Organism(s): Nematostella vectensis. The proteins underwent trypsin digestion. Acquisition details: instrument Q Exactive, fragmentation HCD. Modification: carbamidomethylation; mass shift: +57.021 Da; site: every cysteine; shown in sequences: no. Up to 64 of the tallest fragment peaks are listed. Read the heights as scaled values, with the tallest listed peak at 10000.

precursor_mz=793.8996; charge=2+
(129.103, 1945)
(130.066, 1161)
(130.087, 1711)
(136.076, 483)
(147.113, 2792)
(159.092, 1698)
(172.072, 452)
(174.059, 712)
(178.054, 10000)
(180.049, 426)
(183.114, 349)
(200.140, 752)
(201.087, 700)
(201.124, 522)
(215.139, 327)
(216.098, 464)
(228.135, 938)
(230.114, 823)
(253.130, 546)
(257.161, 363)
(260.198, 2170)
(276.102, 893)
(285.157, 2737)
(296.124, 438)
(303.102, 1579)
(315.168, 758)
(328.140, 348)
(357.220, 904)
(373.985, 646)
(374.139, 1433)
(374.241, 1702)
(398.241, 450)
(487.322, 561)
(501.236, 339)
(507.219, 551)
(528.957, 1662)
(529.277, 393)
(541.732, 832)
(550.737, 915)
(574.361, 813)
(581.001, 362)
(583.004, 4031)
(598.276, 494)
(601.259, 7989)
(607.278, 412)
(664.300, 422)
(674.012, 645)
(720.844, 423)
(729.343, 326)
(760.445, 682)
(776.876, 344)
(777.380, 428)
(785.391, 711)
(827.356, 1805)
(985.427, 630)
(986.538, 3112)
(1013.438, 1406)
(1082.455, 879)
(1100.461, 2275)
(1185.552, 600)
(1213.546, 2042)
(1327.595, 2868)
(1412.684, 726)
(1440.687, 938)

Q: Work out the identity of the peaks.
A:
- y1 +K, 147.113
- y2 +I, 260.198
- y3 +N, 374.241
- y4 +L, 487.322
- y5 +S, 574.361
- y6 +W, 760.445
- y8 +PE, 986.538
- b2 +AE, 201.087
- b5 +RED, 601.259
- b7 +PE, 827.356
- b8 +W, 1013.438
- b8^2, 507.219
- b9 +S, 1100.461
- b9^2, 550.737
- b10 +L, 1213.546
- b10^2, 607.278
- b11 +N, 1327.595
- b11^2, 664.300
- b12 +I, 1440.687
- b12^2, 720.844
- y1-H2O, 129.103
- y1-NH3, 130.087
- b9-H2O, 1082.455
- b9-H2O^2, 541.732
- b10-H2O^2, 598.276
- a10, 1185.552
- a12, 1412.684
- parent-NH3^2, 785.391
- int(SL-H2O), 183.114
- int(LN-CO), 200.140
- int(SL), 201.124
- int(LN), 228.135
- int(SLN), 315.168
- immonium W, 159.092

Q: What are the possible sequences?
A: AEREDPEWSLNIK
Confidence: confident, 99%

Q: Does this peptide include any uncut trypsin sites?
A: 1 altogether: after R3.

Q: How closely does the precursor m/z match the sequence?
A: The m/z should be 793.8941 in theory, so the error is +6.9 ppm.

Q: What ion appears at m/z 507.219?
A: The m/z 507.219 peak is b8^2, meaning the first 8 residues (AEREDPEW), charge 2+.